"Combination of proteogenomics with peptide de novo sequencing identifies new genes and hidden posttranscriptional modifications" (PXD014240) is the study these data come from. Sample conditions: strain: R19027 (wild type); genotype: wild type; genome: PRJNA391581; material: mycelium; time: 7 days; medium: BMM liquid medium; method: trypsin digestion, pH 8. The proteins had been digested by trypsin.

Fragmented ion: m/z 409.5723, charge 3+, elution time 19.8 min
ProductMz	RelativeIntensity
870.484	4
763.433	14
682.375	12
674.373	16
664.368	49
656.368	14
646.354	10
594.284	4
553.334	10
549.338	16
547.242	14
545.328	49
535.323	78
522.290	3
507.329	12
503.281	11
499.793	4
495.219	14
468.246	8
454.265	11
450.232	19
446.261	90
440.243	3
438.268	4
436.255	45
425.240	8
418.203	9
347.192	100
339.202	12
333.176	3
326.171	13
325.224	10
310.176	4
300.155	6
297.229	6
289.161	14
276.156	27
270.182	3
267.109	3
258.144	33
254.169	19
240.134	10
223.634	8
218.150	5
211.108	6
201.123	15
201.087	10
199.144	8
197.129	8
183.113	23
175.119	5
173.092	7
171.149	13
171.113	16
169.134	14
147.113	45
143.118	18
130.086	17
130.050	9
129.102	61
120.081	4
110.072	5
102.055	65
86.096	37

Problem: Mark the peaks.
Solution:
m/z 147.11: y1
m/z 276.16: y2
m/z 347.19: y3
m/z 446.26: y4
m/z 223.63: y4^2+
m/z 545.33: y5
m/z 674.37: y6
m/z 870.48: y8
m/z 499.79: y9^2+
m/z 549.34: y10^2+
m/z 454.27: b4
m/z 553.33: b5
m/z 682.38: b6
m/z 129.10: y1-18
m/z 130.09: y1-17
m/z 258.14: y2-18
m/z 656.37: y6-18
m/z 211.11: b2-18
m/z 339.20: b3-18
m/z 436.26: b4-18
m/z 535.32: b5-18
m/z 664.37: b6-18
m/z 333.18: b6-17^2+
m/z 763.43: b7-18
m/z 102.06: a1
m/z 201.12: a2
m/z 143.12: internal VA-28
m/z 169.13: internal PV-28
m/z 171.11: internal VA
m/z 171.15: internal VV-28
m/z 173.09: internal AE-28
m/z 197.13: internal PV
m/z 199.14: internal VV
m/z 201.09: internal AE
m/z 270.18: internal VVA
m/z 300.16: internal VAE
m/z 325.22: internal VKP
m/z 326.17: internal PVE
m/z 425.24: internal PVEV

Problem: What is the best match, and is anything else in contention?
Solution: EVKPVEVVAEK (confidence 99%)

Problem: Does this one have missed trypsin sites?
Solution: Missed cleavages: none.

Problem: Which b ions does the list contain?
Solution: b4, b5 and b6.

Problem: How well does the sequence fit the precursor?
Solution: The m/z calculates to 409.5712, so the error is +2.7 ppm.

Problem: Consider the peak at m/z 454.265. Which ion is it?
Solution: m/z 454.265 is labelled b4, which refers to the first 4 residues (EVKP), charge 1+.